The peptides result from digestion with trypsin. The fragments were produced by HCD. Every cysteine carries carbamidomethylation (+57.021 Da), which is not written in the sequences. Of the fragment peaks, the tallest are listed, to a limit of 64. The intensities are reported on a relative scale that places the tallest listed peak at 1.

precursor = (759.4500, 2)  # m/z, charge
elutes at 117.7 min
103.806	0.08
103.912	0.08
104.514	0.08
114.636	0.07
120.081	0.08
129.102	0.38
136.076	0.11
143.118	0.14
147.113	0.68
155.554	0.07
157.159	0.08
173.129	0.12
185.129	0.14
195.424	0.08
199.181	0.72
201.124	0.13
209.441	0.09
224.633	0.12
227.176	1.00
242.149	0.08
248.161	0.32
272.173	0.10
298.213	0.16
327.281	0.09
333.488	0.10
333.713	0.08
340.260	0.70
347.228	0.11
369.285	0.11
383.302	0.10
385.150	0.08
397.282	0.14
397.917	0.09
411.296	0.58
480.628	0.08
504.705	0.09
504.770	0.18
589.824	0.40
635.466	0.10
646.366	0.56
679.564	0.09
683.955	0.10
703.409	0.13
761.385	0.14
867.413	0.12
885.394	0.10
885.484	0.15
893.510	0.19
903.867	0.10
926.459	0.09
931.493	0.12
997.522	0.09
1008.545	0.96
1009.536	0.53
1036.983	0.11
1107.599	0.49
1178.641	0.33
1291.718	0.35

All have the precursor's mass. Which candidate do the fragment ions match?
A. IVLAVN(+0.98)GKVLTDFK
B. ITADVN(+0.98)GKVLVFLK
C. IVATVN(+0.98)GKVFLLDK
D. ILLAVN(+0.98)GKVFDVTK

It's D: ILLAVN(+0.98)GKVFDVTK.

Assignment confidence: 99%
Ion assignments:
147.113: y1
248.161: y2
347.228: y3
893.510: y8
1008.545: y9
504.770: y9++
1107.599: y10
1178.641: y11
589.824: y11++
1291.718: y12
646.366: y12++
227.176: b2
340.260: b3
411.296: b4
129.102: y1-H2O
199.181: a2
383.302: a4
173.129: VT-CO internal
185.129: LA internal
201.124: VT internal
298.213: LLA internal
397.282: LLAV internal
120.081: F immonium